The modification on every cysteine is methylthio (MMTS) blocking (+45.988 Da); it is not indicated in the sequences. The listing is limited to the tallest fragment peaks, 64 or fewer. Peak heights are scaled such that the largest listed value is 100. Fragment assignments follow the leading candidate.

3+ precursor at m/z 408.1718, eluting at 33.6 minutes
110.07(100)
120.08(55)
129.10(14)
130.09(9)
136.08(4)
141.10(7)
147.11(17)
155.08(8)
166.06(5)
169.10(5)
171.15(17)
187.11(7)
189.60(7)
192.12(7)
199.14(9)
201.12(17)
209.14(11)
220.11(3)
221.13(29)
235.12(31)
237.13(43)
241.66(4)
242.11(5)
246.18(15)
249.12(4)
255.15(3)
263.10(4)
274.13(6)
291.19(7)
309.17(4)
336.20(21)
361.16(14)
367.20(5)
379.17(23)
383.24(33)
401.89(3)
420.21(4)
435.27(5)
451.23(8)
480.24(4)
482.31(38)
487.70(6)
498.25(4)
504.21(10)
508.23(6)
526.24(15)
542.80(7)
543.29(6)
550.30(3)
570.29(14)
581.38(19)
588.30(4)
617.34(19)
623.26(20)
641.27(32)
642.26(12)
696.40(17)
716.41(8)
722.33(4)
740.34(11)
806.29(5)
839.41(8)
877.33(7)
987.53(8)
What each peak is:
* 147.11 = y1 +K
* 806.29 = y7
* 877.33 = y8 +A
* 487.70 = y9++ +P
* 249.12 = b2 +TF
* 129.10 = y1-H2O
* 130.09 = y1-NH3
* 221.13 = a2
* 110.07 = H immonium
* 120.08 = F immonium
Call: TFPACDGSHNK (fairly confident)
Modified residues: only the fixed ones; Calculated mass: 1221.4907 Da; Precursor error: +2.4 ppm; Explained intensity: 28%; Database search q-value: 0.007; Protein match: CDGSH iron-sulfur domain-containing protein 2 (Cisd2, A0ABK0LB68); Position in protein: 106-116; Observed mass: 1221.494 Da; Order taken from the database: T1-F2, C5-N10
Likely interfering peptide: HPGSFDVVHVK, 3+, precursor 407.88. Ions: b2 235.12, y2 246.18, b4 379.17, y3 383.24, y4 482.31, b5 526.24, y5 581.38, b6 641.27, y6 696.40, b7 740.34, b8 839.41, y9 987.53

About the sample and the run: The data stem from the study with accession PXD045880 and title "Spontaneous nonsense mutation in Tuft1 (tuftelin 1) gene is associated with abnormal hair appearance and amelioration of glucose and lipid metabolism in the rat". Sample from Rattus norvegicus. Experimental condition: strain: BXH6 recombinant inbred; material: liver; genotype: Tuft1 nonsense mutant. The protein sample was treated with trypsin for digestion. Precursors were fragmented using HCD; instrument: Orbitrap Exploris 480.